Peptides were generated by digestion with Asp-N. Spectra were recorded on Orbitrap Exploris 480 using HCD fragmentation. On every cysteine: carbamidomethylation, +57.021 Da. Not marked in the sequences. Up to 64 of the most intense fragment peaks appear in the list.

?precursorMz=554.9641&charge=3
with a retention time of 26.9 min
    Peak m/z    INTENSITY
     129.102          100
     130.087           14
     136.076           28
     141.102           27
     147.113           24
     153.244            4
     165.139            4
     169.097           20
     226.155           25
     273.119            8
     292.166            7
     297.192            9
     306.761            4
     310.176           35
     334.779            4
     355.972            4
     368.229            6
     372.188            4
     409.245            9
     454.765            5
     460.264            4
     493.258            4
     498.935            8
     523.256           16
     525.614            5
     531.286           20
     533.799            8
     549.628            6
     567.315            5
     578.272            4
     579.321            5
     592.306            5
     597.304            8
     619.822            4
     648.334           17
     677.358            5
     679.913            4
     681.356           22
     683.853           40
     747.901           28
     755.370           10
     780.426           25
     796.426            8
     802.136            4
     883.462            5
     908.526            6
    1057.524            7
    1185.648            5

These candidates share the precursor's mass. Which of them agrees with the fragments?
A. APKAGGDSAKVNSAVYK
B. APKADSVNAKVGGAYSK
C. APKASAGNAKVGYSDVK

A, APKAGGDSAKVNSAVYK. The b and y ions that match come to 22 for A, 9 for B and 9 for C.

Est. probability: 0.99
Marked peaks:
y1: 147.113
y2: 310.176
y3: 409.245
y5: 567.315
y6: 681.356
y7: 780.426
y8: 908.526
y8 2+: 454.765
y10 2+: 533.799
y12 2+: 619.822
y13 2+: 648.334
y14 2+: 683.853
y15 2+: 747.901
y15 3+: 498.935
y16 2+: 796.426
y16 3+: 531.286
b2: 169.097
b3: 297.192
b4: 368.229
b7: 597.304
b9: 755.370
b10: 883.462
b13 2+: 592.306
b15 2+: 677.358
y1-H2O: 129.102
y1-NH3: 130.087
y2-H2O: 292.166
a2: 141.102
internal PK: 226.155
internal NSA: 273.119
internal VNSA: 372.188
imm. Y: 136.076